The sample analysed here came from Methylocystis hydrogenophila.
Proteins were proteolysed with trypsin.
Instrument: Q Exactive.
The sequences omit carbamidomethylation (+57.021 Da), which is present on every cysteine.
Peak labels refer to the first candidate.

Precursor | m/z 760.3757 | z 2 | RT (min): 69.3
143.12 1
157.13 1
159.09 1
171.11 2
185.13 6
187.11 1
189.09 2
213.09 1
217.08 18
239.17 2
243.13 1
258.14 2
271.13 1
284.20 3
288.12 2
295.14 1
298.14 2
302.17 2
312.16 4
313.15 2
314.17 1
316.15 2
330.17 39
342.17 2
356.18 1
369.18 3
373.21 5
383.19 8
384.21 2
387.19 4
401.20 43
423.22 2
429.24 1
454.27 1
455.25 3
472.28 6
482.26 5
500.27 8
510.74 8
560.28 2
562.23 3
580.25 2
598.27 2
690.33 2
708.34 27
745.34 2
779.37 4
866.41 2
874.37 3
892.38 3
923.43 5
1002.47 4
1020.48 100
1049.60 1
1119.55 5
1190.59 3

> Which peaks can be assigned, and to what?
- 1020.48: y10
- 401.20: b4
- 330.17: b3
- 708.34: y6
- 217.08: b2
- 510.74: y10(2+)
- 383.19: b4-H2O
- 500.27: b5
- 185.13: int(LA)
- 472.28: a5
- 1119.55: y11
- 923.43: y9
- 482.26: b5-H2O
- 373.21: a4
- 779.37: y7
- 1002.47: y10-H2O
- 312.16: b3-H2O
- 284.20: int(LAV)
- 1190.59: y12
- 562.23: int(PGMFE)
- 866.41: y8
- 189.09: a2
- 560.28: y11(2+)
- 423.22: y3
- 258.14: y2-H2O
- 690.33: y6-H2O
- 302.17: a3
- 171.11: int(AV)
- 313.15: int(PGSA)
- 157.13: int(LA-CO)
- 243.13: int(EL)
- 143.12: int(AV-CO)
- 314.17: int(ELA)

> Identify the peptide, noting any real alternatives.
SELAVPGSAPGMFEK (prob. 99%)

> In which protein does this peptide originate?
CoA ester lyase (LMG27198_36190, A0A9W6LTK7, Methylocystis echinoides), residues 16 to 30; the same sequence is also encoded elsewhere (other genes: 2).

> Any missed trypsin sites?
No missed sites.